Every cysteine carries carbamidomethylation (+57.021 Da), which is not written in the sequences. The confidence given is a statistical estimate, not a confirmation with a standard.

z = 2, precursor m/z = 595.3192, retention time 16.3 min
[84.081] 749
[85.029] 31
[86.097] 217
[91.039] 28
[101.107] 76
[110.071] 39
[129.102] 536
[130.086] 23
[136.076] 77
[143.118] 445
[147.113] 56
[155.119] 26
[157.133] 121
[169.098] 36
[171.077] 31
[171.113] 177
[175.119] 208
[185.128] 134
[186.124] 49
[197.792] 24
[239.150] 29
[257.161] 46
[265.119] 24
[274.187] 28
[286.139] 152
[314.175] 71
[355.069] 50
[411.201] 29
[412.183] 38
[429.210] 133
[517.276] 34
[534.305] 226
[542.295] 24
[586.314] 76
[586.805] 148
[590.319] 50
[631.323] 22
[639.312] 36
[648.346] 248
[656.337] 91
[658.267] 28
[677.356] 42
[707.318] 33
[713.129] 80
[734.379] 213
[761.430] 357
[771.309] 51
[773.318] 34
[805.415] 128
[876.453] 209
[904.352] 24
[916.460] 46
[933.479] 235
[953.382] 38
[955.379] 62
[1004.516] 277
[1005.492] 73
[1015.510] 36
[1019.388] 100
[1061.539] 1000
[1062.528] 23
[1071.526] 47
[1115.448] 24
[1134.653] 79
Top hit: KGAGDINPYVR
Confidence: confident, 99%
Other candidates: none close
Formula: C52H84N16O16 | Monoisotopic mass: 1188.6251 Da | Share of listed intensity explained: 62% | Cleavages seen: 9 of 10 | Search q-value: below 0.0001 | From protein: Clathrin/coatomer adaptor adaptin-like N-terminal domain-containing protein (SMACR_04690, A0A8S8ZTF2) | Location: 239-249 | Taxon: Sordaria macrospora | Precursor neutral mass: 1188.624 Da | Residues whose order the peaks leave open: P8-Y9
Fragment assignments:
| m/z | ion |
|---|---|
| 84.081 | imm K-NH3 |
| 86.097 | imm L/I |
| 101.107 | a1 |
| 136.076 | imm Y |
| 169.098 | b2-NH3 |
| 175.119 | y1 |
| 186.124 | b2 |
| 239.150 | b3-H2O |
| 257.161 | b3 |
| 274.187 | y2 |
| 286.139 | internal GDI |
| 411.201 | b5-H2O |
| 412.183 | b5-NH3 |
| 429.210 | b5 |
| 517.276 | y4-NH3 |
| 534.305 | y4 |
| 542.295 | b6 |
| 586.314 | precursor-H2O 2+ |
| 586.805 | precursor-NH3 2+ |
| 631.323 | y5-NH3 |
| 639.312 | b7-NH3 |
| 648.346 | y5 |
| 656.337 | b7 |
| 761.430 | y6 |
| 876.453 | y7 |
| 916.460 | b9 |
| 933.479 | y8 |
| 1004.516 | y9 |
| 1061.539 | y10 |

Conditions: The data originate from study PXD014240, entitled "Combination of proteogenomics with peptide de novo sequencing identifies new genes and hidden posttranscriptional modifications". Derived from Sordaria macrospora. Sample conditions: strain: R19027 (wild type); genotype: wild type; genome: PRJNA391581; material: mycelium; time: 7 days; medium: BMM liquid medium; method: trypsin digestion, pH 8. The protease here was trypsin.